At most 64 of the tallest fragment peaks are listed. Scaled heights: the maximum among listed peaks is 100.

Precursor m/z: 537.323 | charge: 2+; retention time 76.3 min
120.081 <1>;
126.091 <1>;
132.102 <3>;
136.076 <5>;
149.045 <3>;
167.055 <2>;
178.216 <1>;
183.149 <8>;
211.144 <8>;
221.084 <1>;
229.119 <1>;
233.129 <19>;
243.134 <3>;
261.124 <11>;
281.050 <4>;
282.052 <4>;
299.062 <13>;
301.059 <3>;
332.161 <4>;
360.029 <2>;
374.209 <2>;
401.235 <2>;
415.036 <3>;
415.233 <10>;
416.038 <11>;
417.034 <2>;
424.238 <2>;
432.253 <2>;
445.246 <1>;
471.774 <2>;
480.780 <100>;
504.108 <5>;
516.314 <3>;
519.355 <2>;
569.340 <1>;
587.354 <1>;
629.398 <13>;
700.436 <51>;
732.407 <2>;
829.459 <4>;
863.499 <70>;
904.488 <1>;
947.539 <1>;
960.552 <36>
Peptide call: IPYALRVEL
Confidence in the match: 0.99
Other candidates: -
Modifications: none
Calculated monoisotopic mass: 1072.6281 Da
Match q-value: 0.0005
Source protein: Fibrinogen gamma chain (FGG, P02679)
Taxon: Homo sapiens
Measured neutral mass: 1072.631 Da
Order not shown by the fragments: R6-E8
Peak identities: y1 = 132.102, imm. Y = 136.076, a2 = 183.149, b2 = 211.144, int. VE = 229.119, int. PY-CO = 233.129, y2-H2O = 243.134, int. PY = 261.124, int. PYA = 332.161, b3 = 374.209, y7++ = 432.253, b4 = 445.246, b8++ = 471.774, y8++ = 480.780, y4 = 516.314, y5 = 629.398, y6 = 700.436, y7 = 863.499, y8 = 960.552

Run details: Sampled organism(s): Homo sapiens. The sample: extract: HLA-I bound peptides (immunoprecipitation). Take into account that no protease digestion was applied to these peptides. The spectra come from Orbitrap Fusion Lumos, and fragmentation was by HCD.